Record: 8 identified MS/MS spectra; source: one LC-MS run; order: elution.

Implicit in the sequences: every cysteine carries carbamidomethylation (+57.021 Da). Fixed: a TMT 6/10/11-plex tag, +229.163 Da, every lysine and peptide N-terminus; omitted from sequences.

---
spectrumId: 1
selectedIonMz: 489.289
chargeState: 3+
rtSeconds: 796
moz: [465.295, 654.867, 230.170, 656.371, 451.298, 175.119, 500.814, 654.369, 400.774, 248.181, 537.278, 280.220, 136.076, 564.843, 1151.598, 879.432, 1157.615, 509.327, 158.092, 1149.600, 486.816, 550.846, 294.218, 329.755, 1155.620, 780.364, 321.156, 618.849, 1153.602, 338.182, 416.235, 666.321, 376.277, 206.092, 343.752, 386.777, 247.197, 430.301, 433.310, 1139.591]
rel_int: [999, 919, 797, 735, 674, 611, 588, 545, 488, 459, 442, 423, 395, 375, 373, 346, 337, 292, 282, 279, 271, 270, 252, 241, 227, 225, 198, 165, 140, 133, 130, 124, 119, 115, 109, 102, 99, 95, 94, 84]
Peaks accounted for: b4^2 (465.30); whole tag (230.17); y1 (175.12); b5^2 (500.81); b3^2 (400.77); y4 (537.28); imm. Y (136.08); b6^2 (564.84); y7 (879.43); y1-17 (158.09); b1^2 (294.22); y6 (780.36); y2-17 (321.16); y2 (338.18); y5 (666.32); b2^2 (343.75)
Candidates:
1. KVNEAQYR | 99%

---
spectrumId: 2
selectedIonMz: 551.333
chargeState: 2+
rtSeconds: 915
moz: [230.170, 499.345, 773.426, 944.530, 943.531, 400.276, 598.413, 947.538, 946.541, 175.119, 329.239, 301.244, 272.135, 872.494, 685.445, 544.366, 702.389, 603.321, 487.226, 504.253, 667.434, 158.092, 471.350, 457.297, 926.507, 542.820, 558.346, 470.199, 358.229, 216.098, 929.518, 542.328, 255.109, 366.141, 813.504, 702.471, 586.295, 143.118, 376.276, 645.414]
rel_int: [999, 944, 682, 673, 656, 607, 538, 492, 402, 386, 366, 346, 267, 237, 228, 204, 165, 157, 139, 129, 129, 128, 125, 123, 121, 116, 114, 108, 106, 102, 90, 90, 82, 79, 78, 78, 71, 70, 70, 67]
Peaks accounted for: whole tag (230.17); b3 (499.35); y7 (773.43); b2 (400.28); b4 (598.41); y1 (175.12); b1 (329.24); a1 (301.24); y2-17 (272.14); b5 (685.45); y6 (702.39); y5 (603.32); y4-17 (487.23); y4 (504.25); b5-18 (667.43); y1-17 (158.09); a3 (471.35); prec-17^2 (542.82); int(SQ) (216.10); prec-18^2 (542.33); b6 (813.50); y5-17 (586.30)
Candidates:
1. VAVVSQNR | 99%
Apparently also in the isolation window: GAVTPAK/2 at m/z 551.36, with b2 (358.23); y1 (376.28); b3 (457.30); y3 (544.37); b4 (558.35); y4 (645.41)

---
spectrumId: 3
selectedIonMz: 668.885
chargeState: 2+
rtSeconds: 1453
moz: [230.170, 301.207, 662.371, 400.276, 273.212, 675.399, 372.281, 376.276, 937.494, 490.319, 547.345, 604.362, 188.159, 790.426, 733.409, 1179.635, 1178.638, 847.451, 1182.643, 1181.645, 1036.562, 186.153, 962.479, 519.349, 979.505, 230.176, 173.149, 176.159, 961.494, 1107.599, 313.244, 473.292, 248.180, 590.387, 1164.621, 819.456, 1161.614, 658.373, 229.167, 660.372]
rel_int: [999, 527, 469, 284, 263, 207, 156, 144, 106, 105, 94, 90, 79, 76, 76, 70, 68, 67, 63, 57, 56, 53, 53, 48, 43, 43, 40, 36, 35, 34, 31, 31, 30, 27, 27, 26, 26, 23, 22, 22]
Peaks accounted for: whole tag (230.17); b1 (301.21); b4 (662.37); b2 (400.28); a1 (273.21); y4 (675.40); a2 (372.28); y1 (376.28); y6 (937.49); y2 (490.32); b3 (547.35); y3 (604.36); y5 (790.43); b5 (733.41); b6 (847.45); y7 (1036.56); a3 (519.35); b7 (961.49); y2-17 (473.29); a6 (819.46); y4-17 (658.37); prec-17^2 (660.37)
Candidates:
1. AVFDANNK | 99%

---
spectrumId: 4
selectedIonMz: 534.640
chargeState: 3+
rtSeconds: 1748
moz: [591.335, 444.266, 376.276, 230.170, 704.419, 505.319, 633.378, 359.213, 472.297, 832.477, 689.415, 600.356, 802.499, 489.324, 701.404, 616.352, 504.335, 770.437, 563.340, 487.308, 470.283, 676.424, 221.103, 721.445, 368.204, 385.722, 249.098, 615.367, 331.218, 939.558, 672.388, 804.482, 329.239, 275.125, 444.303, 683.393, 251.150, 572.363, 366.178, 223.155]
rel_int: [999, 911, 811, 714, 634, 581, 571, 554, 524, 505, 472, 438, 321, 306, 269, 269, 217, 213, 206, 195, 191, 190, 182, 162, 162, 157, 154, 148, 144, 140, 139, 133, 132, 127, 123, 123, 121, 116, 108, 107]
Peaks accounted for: b3 (591.34); b2 (444.27); y1 (376.28); whole tag (230.17); b4 (704.42); y2 (505.32); y3 (633.38); b5 (832.48); y3-17 (616.35); y4 (770.44); a3 (563.34); y2-18 (487.31); a4 (676.42); y4^2 (385.72); y3-18 (615.37); a5 (804.48); b1 (329.24)
Candidates:
1. VDFLQHQEK | 99%

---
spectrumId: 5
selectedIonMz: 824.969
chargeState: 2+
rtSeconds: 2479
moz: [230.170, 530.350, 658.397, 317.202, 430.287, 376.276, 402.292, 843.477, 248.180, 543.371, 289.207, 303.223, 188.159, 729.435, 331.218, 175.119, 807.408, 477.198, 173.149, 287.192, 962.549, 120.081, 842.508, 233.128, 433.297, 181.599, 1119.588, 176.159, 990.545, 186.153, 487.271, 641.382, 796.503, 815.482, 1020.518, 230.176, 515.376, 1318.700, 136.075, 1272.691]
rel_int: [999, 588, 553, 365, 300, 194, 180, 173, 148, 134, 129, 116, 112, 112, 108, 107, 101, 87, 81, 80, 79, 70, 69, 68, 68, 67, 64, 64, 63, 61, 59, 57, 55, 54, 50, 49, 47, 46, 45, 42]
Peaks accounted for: whole tag (230.17); y3 (530.35); b4 (658.40); b1 (317.20); b2 (430.29); y1 (376.28); a2 (402.29); b6 (843.48); b3 (543.37); a1 (289.21); b5 (729.44); a7 (962.55); imm. F (120.08); y2 (433.30); b8 (1119.59); b7 (990.55); y7-18^2 (487.27); y4-18 (641.38); a6 (815.48); a3 (515.38)
Candidates:
1. SLLDANFEPGK | 99%

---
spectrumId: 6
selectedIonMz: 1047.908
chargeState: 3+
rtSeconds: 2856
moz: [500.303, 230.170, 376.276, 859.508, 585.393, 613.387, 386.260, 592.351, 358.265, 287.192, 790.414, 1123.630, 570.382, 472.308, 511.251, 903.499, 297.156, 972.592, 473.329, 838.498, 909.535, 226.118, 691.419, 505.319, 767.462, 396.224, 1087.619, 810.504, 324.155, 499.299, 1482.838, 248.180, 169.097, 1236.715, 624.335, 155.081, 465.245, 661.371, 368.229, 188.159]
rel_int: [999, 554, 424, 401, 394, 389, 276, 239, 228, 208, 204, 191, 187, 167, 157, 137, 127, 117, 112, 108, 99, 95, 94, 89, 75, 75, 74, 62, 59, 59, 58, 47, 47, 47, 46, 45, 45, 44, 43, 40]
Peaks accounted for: whole tag (230.17); y1 (376.28); y1-18 (358.27); b6 (790.41); y3 (570.38); b7 (903.50); y2 (473.33); b5 (661.37)
Candidates:
1. AASTTELPPEYLTSPLSQQSQLPPK | 90%

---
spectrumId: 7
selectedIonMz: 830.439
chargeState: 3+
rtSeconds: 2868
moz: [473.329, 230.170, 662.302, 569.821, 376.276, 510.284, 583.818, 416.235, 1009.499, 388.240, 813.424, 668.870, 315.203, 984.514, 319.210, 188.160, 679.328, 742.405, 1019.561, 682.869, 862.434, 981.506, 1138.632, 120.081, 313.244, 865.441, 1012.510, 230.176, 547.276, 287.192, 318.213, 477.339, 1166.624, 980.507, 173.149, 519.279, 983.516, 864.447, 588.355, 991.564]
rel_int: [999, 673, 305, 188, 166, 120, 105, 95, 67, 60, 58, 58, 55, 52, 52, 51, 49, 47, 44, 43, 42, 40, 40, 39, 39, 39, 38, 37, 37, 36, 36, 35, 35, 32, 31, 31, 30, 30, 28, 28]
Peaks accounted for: y2 (473.33); whole tag (230.17); b4 (662.30); y1 (376.28); b5^2 (510.28); b6^2 (583.82); b2 (416.24); a2 (388.24); b10^2 (813.42); b5 (1019.56); b8^2 (682.87); a6 (1138.63); imm. F (120.08); b3 (547.28); b1 (287.19); b6 (1166.62); a3 (519.28); y3 (588.36); a5 (991.56)
Candidates:
1. GEMDKFPTFNFEDPK | 99%

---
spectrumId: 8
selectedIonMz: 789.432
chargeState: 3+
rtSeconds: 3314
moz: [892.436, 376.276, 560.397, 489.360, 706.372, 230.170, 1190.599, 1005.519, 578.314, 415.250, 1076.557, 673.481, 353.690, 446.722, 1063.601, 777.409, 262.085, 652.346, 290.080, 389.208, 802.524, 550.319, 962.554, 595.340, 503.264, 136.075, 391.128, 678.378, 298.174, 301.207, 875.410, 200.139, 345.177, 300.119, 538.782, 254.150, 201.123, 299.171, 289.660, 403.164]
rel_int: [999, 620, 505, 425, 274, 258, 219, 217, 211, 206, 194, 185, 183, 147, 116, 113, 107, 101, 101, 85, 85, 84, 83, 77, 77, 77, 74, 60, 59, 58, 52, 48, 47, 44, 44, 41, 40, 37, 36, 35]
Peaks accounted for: b6 (892.44); y1 (376.28); y3 (560.40); y2 (489.36); b4 (706.37); whole tag (230.17); b9 (1190.60); b7 (1005.52); b3 (578.31); b2 (415.25); b8 (1076.56); y4 (673.48); y7 (1063.60); b5 (777.41); int(TC) (262.09); int(CE) (290.08); y5 (802.52); a3 (550.32); y6 (962.55); imm. Y (136.08); int(TCE) (391.13); a4 (678.38); b1 (301.21); b6-17 (875.41); int(LAN) (299.17); int(CEI) (403.16)
Candidates:
1. ANYQADLANITCEIAIK | 99%

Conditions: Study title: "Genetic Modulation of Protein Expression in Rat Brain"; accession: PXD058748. Source organism: Rattus norvegicus. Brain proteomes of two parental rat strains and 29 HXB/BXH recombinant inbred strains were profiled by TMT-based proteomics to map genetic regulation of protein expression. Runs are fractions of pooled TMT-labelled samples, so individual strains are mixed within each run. The sample: material: whole brain. The proteins underwent trypsin digestion. Fragmentation by HCD; spectra measured on Orbitrap Fusion.